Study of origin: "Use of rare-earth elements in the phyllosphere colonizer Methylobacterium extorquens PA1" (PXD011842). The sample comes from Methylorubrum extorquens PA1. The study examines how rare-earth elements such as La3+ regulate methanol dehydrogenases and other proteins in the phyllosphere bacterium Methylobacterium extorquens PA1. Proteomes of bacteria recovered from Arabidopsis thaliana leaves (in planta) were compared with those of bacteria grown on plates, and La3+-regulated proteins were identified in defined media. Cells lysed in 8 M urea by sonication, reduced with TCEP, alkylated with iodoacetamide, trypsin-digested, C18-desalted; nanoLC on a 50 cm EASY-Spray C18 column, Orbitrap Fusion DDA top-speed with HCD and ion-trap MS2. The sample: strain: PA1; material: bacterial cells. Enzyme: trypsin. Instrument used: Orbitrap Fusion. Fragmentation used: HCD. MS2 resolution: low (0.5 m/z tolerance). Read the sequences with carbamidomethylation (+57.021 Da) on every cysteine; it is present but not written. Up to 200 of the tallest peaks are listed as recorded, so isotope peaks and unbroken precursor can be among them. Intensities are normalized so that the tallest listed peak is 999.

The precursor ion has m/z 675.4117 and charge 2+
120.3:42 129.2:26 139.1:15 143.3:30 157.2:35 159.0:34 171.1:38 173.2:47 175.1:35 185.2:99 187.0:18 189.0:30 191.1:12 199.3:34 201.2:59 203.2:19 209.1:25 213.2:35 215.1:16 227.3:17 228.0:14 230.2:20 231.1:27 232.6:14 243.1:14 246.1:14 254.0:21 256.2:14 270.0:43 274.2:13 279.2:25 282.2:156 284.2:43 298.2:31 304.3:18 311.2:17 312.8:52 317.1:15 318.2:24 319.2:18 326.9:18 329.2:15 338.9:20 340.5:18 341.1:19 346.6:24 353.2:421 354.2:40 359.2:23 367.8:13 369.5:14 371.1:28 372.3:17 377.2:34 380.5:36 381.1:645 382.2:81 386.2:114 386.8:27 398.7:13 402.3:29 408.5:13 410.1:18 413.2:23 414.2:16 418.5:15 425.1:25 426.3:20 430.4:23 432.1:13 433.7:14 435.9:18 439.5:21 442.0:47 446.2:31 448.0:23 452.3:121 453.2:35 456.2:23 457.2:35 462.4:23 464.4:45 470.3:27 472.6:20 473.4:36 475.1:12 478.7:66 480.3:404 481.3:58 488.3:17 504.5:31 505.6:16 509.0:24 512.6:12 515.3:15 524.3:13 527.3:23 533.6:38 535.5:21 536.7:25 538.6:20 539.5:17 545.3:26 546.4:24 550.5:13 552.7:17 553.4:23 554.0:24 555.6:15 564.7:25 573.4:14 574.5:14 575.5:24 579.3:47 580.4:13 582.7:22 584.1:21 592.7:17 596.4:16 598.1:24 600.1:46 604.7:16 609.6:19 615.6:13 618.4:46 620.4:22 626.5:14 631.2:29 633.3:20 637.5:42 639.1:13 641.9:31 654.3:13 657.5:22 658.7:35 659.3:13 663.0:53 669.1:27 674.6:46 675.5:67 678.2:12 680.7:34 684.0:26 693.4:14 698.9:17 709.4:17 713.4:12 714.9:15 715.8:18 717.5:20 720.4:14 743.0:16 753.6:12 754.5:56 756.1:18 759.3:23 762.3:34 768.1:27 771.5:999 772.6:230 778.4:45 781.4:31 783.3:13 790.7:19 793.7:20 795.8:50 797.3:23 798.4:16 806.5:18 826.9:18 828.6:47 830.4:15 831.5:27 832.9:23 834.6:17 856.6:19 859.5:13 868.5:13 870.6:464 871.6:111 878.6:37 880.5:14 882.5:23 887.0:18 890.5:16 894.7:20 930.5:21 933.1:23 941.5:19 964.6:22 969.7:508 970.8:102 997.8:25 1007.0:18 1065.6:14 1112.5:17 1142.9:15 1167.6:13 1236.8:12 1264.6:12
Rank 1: [Gln->pyro-Glu]-QVAVVVPTTLLAR
Certainty: 0.99
Monoisotopic mass: 1348.8078 Da; Precursor mass error: +0.7 ppm; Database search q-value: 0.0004; Protein: Transcription-repair-coupling factor (mfd, A0AAX3WE50); Taxon: Methylorubrum extorquens; Order not shown by the fragments: Q1-A3, P7-T9, L10-A12
Fragment ions: y1 at 175.1, y7 at 771.5, y7^2 at 386.2, y8 at 870.6, y9 at 969.7, b3 at 282.2, b4 at 381.1, b5 at 480.3, b6 at 579.3, b9 at 878.6, y7-17 at 754.5, b5-18 at 462.4, a4 at 353.2, a5 at 452.3, b4 M+1 at 382.2, b5 M+1 at 481.3, b6 M+1 at 580.4, y7 M+1 at 772.6, y8 M+1 at 871.6, y9 M+1 at 970.8